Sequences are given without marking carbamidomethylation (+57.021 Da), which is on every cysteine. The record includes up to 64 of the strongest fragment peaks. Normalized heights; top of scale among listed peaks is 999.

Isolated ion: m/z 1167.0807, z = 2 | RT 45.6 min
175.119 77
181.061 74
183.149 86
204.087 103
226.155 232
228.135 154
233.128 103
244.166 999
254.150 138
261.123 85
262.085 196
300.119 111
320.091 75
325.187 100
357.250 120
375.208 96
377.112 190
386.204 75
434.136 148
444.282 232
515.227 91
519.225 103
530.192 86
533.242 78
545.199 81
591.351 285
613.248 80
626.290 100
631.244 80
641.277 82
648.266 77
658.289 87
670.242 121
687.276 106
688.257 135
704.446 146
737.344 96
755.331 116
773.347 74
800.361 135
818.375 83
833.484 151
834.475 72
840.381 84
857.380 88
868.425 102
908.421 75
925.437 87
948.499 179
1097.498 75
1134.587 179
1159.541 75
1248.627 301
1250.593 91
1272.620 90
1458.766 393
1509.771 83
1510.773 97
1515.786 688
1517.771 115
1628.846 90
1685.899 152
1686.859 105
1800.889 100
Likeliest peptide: GTINM(+15.99)DGLGPINWDELFSLPK
Match confidence: 99%
Mass error: +2.5 ppm | Intensity explained: 66% | Protein's organism: Trichuris suis | Measured neutral mass: 2332.147 Da | Order not shown by the fragments: G1-N4, G7-L8, P10-I11, E15-L16, P20-K21
Marked peaks: 244.17 is y(2)+; 357.25 is y(3)+; 444.28 is y(4)+; 591.35 is y(5)+; 833.48 is y(7)+; 948.50 is y(8)+; 1134.59 is y(9)+; 1248.63 is y(10)+; 1458.77 is y(12)+; 1515.79 is y(13)+; 1685.90 is y(15)+; 386.20 is b(4)+; 533.24 is b(5)+; 648.27 is b(6)+; 818.38 is b(8)+; 226.16 is y(2)-H2O+; 254.15 is b(3)-H2O+; 515.23 is b(5)-H2O+; 631.24 is b(6)-NH3+; 687.28 is b(7)-H2O+; 688.26 is b(7)-NH3+; 800.36 is b(8)-H2O+; 857.38 is b(9)-H2O+; 228.14 is int IN; 262.09 is int NM(+15.99); 320.09 is int M(+15.99)DG; 325.19 is int PIN; 377.11 is int NM(+15.99)D; 434.14 is int NM(+15.99)DG; 545.20 is int NWDE; 626.29 is int PINWD

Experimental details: The specimen is from Trichuris suis. Proteins were proteolysed with trypsin. Data acquired on Q Exactive.